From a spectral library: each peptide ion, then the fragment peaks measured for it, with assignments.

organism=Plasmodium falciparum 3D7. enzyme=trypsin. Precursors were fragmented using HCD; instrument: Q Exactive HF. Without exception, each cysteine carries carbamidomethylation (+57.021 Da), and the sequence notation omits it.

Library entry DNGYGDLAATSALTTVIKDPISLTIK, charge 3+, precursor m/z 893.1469
1802.04,70
1801.11,79
1700.01,99 (y16+)
1612.97,86 (y15+)
1541.95,234 (y14+)
1457.76,75
1428.87,458 (y13+)
1327.82,345 (y12+)
1226.77,261 (y11+)
1127.70,494 (y10+)
1114.65,156 (y22++)
1101.63,76
1068.61,67
1014.62,443 (y9+)
972.07,249 (y19++)
936.56,244 (y18++)
901.04,170 (y17++)
886.52,334 (y8+)
869.51,69 (y8-NH3+)
868.52,138 (y8-H2O+)
850.51,156 (y16++)
771.49,999 (y7+)
718.27,83 (b7-NH3+)
714.93,69 (y13++)
605.18,132 (b6-NH3+)
604.20,81 (b6-H2O+)
587.17,121
561.36,205 (y5+)
559.18,119
515.28,74
490.16,87 (b5-NH3+)
472.14,90
462.16,99
444.25,76
428.21,79
422.17,133
405.14,352
404.15,183
402.20,85
393.14,120 (internal GYGD)
387.13,278
384.19,81
361.24,215 (y3+)
357.17,104
336.12,129 (internal YGD)
331.16,76 (internal AATS)
313.15,106
290.11,99
287.10,926 (b3+)
286.14,112 (internal GDL)
284.16,79
270.07,88 (b3-NH3+)
269.09,169 (b3-H2O+)
260.20,148 (y2+)
242.11,85
230.08,786 (b2+)
221.09,94 (internal GY)
219.75,77
219.72,234
213.05,131 (b2-NH3+)
212.07,110 (b2-H2O+)
202.08,101 (a2+)
193.10,178 (internal GY-CO)
185.06,138
Confidence in the match: confident, 99%

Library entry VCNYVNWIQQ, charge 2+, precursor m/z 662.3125
936.40,73 (b7+)
919.38,42 (b7-NH3+)
820.31,58
750.33,57 (b6+)
733.30,44 (b6-NH3+)
651.26,46
636.28,45 (b5+)
591.26,75
537.21,300 (b4+)
520.19,54 (b4-NH3+)
509.22,150 (a4+)
492.19,138
491.22,45 (internal NYVN)
474.20,48
438.14,332 (internal CNY)
414.21,111 (internal NWI)
410.15,63
400.20,126 (internal VNW)
377.18,202 (internal NYV)
374.15,233 (b3+)
301.13,236
300.17,59
284.10,61
283.14,58
278.11,111
275.13,221 (y2+)
275.08,238
273.13,154
272.18,102
260.11,326 (b2+)
258.11,619 (y2-NH3+)
257.12,999 (y2-H2O+)
250.12,111
243.08,67
242.15,157
241.08,434
240.10,259
232.11,61 (a2+)
225.12,41
223.07,127
214.12,68
213.09,66
212.10,60
199.18,41
195.08,46
187.09,45
159.09,523 (imm W)
147.08,626 (y1+)
136.08,111 (imm Y)
133.09,197
133.04,60 (imm C(cam))
131.12,45
131.07,66
130.07,192
130.05,661 (y1-NH3+)
129.10,40
129.07,134 (y1-H2O+)
120.08,87
117.10,134
111.04,88
110.07,56
103.04,125
102.06,40
101.07,188 (imm Q)
Confidence in the match: confident, 99%